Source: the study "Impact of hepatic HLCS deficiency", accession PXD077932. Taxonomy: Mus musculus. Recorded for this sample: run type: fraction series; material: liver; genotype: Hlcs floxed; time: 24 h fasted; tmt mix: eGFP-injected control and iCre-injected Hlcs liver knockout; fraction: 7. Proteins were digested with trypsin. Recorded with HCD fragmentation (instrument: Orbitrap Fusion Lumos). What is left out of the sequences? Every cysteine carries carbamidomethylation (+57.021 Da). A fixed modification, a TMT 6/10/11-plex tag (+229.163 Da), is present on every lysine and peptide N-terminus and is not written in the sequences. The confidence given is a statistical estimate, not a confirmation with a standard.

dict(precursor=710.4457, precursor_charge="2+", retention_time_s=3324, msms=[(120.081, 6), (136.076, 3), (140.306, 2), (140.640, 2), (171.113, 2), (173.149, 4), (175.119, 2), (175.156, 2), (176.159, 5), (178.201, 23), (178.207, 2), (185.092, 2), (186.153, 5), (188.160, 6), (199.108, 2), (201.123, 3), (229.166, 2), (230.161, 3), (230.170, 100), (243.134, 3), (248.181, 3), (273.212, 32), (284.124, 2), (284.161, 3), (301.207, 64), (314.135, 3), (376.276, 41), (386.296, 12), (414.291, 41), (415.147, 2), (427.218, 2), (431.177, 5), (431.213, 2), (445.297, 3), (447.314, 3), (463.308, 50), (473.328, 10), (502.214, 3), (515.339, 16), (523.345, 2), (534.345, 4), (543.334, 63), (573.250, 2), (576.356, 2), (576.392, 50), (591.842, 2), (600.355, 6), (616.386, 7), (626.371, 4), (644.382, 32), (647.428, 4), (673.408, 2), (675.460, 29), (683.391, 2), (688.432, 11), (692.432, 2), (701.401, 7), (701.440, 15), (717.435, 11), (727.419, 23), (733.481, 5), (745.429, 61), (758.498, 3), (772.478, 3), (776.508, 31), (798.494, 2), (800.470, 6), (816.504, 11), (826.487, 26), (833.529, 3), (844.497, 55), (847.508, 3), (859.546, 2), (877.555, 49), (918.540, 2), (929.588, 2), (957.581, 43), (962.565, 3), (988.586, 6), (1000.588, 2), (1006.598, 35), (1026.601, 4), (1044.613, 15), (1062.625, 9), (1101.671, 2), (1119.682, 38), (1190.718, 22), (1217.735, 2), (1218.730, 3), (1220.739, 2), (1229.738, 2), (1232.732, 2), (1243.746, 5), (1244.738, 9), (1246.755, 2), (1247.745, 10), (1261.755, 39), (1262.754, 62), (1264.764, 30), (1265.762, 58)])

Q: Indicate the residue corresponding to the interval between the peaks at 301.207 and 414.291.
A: The two peaks differ by 113.084; this matches leucine or isoleucine (L/I), residue mass 113.084.

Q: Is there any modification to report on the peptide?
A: No.

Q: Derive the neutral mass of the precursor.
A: First m/z − 1.00728, then × 2: 1418.877 Da.

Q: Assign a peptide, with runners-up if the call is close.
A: ALETTVLSK
Match probability: 0.99
Could also be: none

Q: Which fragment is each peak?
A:
ion	m/z
whole tag	230.170
b1	301.207
b3	543.334
b5	745.429
b6	844.497
y2	463.308
y3	576.392
y6	877.555
b7	957.581
y1	376.276
b2	414.291
y8	1119.682
y7	1006.598
a1	273.212
b4	644.382
y5	776.508
y4	675.460
b6-H2O	826.487
b5-H2O	727.419
a3	515.339
p-H2O²⁺	701.440
b8	1044.613
a2	386.296
a6	816.504
a5	717.435
a4	616.386
y7-H2O	988.586
b4-H2O	626.371
b8-H2O	1026.601
y5-H2O	758.498
y2-H2O	445.297
int(TV)	201.123
int(LE)	243.134
a7	929.588
int(ETTV)	431.213
y6-H2O	859.546
y8-H2O	1101.671